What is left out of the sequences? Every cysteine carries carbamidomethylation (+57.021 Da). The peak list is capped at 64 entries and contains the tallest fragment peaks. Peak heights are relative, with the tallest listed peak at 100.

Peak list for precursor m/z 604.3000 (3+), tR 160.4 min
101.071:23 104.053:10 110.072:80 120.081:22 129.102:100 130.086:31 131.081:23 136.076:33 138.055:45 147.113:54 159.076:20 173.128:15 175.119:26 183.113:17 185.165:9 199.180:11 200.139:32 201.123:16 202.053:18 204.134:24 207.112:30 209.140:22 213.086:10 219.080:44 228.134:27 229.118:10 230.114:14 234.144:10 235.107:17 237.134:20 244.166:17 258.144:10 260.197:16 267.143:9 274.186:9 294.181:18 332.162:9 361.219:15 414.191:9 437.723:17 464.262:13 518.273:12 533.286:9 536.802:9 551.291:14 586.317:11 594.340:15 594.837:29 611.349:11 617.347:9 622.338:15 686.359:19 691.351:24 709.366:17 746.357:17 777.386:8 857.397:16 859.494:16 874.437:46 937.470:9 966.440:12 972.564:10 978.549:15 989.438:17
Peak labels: 147.11 is y1, 294.18 is y2, 518.27 is y4, 746.36 is y6, 989.44 is y8, 237.13 is b2, 464.26 is b4, 551.29 is b5, 622.34 is b6, 709.37 is b7, 937.47 is b9, 129.10 is y1-H2O, 130.09 is y1-NH3, 857.40 is y7-NH3, 533.29 is b5-H2O, 267.14 is b5-H2O^2, 691.35 is b7-H2O, 209.14 is a2, 594.34 is a6, 101.07 is imm. Q, 110.07 is imm. H, 120.08 is imm. F
Shortlist:
  HVNLSASLDQNNSHFK, probability 0.99
Theoretical neutral mass: 1809.8758 Da
Backbone bonds with an ion: 11 of 15
Measured neutral mass: 1809.878 Da
Order not shown by the fragments: H1-V2, N3-L4, S13-H14

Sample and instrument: Sample organism: Homo sapiens. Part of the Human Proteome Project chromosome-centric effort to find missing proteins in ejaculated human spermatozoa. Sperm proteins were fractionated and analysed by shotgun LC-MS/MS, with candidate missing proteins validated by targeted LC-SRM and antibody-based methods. Sample conditions: material: ejaculated spermatozoa. The proteins were cleaved with trypsin. Fragmentation = HCD.